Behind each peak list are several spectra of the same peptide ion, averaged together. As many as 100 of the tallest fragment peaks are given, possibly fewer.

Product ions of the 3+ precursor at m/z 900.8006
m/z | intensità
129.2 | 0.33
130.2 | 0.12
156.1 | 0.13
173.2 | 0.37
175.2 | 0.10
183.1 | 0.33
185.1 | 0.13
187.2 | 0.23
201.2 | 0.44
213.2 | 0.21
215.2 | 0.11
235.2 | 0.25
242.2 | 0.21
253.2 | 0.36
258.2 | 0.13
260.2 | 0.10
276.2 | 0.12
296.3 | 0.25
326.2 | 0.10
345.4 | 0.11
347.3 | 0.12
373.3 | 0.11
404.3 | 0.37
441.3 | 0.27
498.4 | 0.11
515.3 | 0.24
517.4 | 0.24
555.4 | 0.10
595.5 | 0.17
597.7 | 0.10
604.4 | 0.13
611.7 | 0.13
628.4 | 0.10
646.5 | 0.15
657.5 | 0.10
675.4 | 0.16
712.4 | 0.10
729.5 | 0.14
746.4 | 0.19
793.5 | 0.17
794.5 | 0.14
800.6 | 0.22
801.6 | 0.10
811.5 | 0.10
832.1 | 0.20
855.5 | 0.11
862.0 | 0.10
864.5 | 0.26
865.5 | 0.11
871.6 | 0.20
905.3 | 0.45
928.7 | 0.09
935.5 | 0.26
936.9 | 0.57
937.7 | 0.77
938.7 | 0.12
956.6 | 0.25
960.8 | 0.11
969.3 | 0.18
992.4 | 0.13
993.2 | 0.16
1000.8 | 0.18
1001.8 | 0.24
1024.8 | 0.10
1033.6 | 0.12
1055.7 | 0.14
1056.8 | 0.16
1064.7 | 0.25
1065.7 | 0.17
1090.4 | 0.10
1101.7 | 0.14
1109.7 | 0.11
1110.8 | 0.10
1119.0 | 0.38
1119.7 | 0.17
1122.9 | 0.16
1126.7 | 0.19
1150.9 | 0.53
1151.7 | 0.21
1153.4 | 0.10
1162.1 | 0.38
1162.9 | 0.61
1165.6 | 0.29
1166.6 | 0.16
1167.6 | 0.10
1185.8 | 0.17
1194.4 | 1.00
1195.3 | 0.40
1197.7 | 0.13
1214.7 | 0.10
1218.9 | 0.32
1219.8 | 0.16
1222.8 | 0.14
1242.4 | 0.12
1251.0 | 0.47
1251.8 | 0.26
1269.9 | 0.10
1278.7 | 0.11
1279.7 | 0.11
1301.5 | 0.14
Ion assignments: y2 +EK 276.2, y3 +A 347.3, y4 +G 404.3, y5 +L 517.4, y6 +E 646.5, y7 +M[+15.9949] 793.5, y8 +A 864.5, y9 +A 935.5, y11 +TE 1165.6, y12 +I 1278.7, y15^2 +RVE 832.1, y17^2 +PI 936.9, y21^2 1150.9, y22^2 +S 1194.4, y23^2 +L 1251.0, y24^2 +T 1301.5, b2 +VT 201.2, y1-18 129.2, y6-18 628.4, b2-18 183.1, b3-18 296.3, a2 173.2, a4 373.3, b6-17 or y15^3 555.4, y8 M+1 865.5, y11 M+1 1166.6
Peptide call: VTLSGNQQPIRVEITEAAM[+15.9949]ELGAEK
Match confidence: confident
PTMs: oxidation on M19
Bonds covered: 16 of 24

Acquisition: The sample originates from Zea mays. MS2 fragmentation method: HCD. Fragment masses are of low resolution, good to about 0.5 m/z.